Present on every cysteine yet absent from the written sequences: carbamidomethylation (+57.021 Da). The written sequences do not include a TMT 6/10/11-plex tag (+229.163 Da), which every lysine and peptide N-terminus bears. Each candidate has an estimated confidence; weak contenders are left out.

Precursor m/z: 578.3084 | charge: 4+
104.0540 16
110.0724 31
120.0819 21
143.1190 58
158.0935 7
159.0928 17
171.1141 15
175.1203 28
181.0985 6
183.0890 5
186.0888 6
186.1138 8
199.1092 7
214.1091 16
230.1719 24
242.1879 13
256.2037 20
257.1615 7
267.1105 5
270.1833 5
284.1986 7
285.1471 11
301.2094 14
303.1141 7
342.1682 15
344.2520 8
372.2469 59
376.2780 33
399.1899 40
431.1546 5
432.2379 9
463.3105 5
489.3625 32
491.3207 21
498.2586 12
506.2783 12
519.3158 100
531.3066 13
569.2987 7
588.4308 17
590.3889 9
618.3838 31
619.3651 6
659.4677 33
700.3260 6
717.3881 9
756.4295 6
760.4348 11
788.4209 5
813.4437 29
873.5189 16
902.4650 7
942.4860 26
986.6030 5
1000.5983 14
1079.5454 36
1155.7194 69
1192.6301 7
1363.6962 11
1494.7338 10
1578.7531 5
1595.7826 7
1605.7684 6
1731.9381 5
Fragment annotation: 175.12 (y1 +R), 506.28 (y4 +SLM), 619.37 (y5 +L), 756.43 (y6 +H), 813.44 (y7 +G), 942.49 (y8 +E), 1079.55 (y9 +H), 1192.63 (y10 +L), 1363.70 (y12 +GN), 1494.73 (y13 +M), 1595.78 (y14 +T), 301.21 (b1 +A), 372.25 (b2 +A), 519.32 (b3 +F), 618.38 (b4 +V), 158.09 (y1-NH3), 1578.75 (y14-NH3), 344.25 (a2), 491.32 (a3), 590.39 (a4), 171.11 (internal PT-CO), 181.10 (internal PT-H2O), 199.11 (internal PT), 267.11 (internal HE), 303.11 (internal MGN), 104.05 (imm(M)), 110.07 (imm(H)), 120.08 (imm(F)), 230.17 (tag ion)
Top candidate: AAFVPTMGNLHEGHLSLMR
Assignment confidence: 0.99
Modified residues: only the fixed ones | Monoisotopic mass: 2309.1976 Da | Bonds covered: 15 of 18 | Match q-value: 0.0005 | From protein: Pantothenate synthetase (panC, Q0K7I6) | Residues the ladder does not order: G8-N9, S16-M18

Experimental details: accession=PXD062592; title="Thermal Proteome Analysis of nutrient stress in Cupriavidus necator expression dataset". The analysed material came from Cupriavidus necator H16. The sample: strain: H16; material: cells. Cleaved with trypsin. Tandem mass spectra were obtained on Q Exactive. Fragments with a clear isotope pattern were recalculated as singly charged ions.